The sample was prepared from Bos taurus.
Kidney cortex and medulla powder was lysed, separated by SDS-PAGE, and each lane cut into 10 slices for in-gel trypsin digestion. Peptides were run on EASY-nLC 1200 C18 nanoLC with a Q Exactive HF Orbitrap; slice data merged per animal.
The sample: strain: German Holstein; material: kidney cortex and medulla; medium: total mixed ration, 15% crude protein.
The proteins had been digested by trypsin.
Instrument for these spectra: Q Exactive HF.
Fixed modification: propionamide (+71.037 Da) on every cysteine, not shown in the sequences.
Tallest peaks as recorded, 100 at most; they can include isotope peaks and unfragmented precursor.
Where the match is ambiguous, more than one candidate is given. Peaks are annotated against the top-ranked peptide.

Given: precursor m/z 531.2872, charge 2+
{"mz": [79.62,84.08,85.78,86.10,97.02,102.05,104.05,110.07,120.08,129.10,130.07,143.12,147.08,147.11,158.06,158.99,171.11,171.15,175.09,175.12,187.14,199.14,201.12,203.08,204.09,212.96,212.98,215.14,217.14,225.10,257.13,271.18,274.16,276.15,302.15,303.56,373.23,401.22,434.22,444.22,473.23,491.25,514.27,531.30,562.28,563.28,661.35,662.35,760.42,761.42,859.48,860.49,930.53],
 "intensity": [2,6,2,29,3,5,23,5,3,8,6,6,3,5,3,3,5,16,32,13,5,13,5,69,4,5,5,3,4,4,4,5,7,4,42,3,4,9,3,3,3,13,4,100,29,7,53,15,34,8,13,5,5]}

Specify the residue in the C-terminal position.
K, lysine.

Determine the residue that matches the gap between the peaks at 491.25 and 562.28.
The residue mass of alanine (A) is 71.04, which matches the gap of 71.03.

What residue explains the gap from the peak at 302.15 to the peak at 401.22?
Peak-to-peak difference 99.07; matches valine (V), residue mass 99.07.

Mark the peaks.
147.11: y1+; 276.15: y2+; 434.22: y4+; 491.25: y5+; 562.28: y6+; 661.35: y7+; 760.42: y8+; 859.48: y9+; 930.53: y10+; 203.08: b2+; 302.15: b3+; 401.22: b4+; 129.10: y1-H2O+; 473.23: y5-H2O+; 175.09: a2+; 274.16: a3+; 373.23: a4+; 143.12: internal-AV-CO; 171.11: internal-AV; 171.15: internal-VV-CO; 199.14: internal-VV; 84.08: immonium K-NH3; 102.05: immonium E; 104.05: immonium M; 204.09: b2+ isotope; 563.28: y6+ isotope; 662.35: y7+ isotope; 761.42: y8+ isotope; 860.49: y9+ isotope

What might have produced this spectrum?
MAVVVAGGTEK 99%

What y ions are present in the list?
y1, y2, y4, y5, y6, y7, y8, y9 and y10.

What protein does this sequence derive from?
SLC3A2 protein (SLC3A2, Q08DL0), residues 71 to 81.

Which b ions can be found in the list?
b2, b3 and b4.

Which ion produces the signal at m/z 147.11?
The ion y1+ gives the peak at m/z 147.11; it corresponds to the last residue (K), charge 1+.